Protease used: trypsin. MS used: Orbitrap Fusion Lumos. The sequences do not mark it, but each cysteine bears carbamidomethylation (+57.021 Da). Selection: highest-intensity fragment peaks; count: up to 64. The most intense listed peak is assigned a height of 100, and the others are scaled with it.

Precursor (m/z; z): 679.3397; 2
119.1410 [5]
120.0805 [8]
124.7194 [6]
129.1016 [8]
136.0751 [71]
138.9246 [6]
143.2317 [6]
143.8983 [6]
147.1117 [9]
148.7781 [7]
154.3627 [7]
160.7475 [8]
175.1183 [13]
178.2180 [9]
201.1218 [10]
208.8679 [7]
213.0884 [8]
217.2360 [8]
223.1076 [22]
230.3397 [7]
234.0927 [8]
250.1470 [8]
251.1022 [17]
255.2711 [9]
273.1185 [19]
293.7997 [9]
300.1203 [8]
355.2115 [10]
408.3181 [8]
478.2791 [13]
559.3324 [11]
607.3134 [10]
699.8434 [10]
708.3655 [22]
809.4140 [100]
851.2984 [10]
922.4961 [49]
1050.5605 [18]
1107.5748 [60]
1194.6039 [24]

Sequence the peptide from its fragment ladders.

A neutral mass of 1356.665 Da follows from the precursor at m/z 679.3397 with charge 2+.

The y series is read from the C-terminus and starts from water plus a proton (19.018):
y1 175.1183: +156.1005 = R
y 478.2791: +303.1608 = possibly F + R
y 607.3134: +129.0343 = E
y 708.3655: +101.0521 = T
y 809.4140: +101.0485 = T
y 922.4961: +113.0821 = L/I
y 1050.5605: +128.0644 = possibly Q, or A + G
y 1107.5748: +57.0143 = G
y 1194.6039: +87.0291 = S
Intact peptide (MH+) less the final y ion: 163.07 = Y

These singly charged ions give only part of the sequence: YSG(128.0644 Da)LTTE(303.1608 Da)R. Leu and Ile weigh the same, so both are written L.

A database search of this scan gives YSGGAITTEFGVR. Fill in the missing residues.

GA weighs 128.059, for the gap of 128.0644.
FGV weighs 303.158, for the gap of 303.1608.
The peptide's calculated mass is 1356.667 Da.

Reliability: confident
Assigned peaks: 809.4140 -> y(7), 136.0751 -> Imm-Y, 1107.5748 -> y(11), 922.4961 -> y(8), 1194.6039 -> y(12), 708.3655 -> y(6), 223.1076 -> a(2), 273.1185 -> int SGGA, 1050.5605 -> y(10), 251.1022 -> b(2), 478.2791 -> y(4), 175.1183 -> y(1), 607.3134 -> y(5), 120.0805 -> Imm-F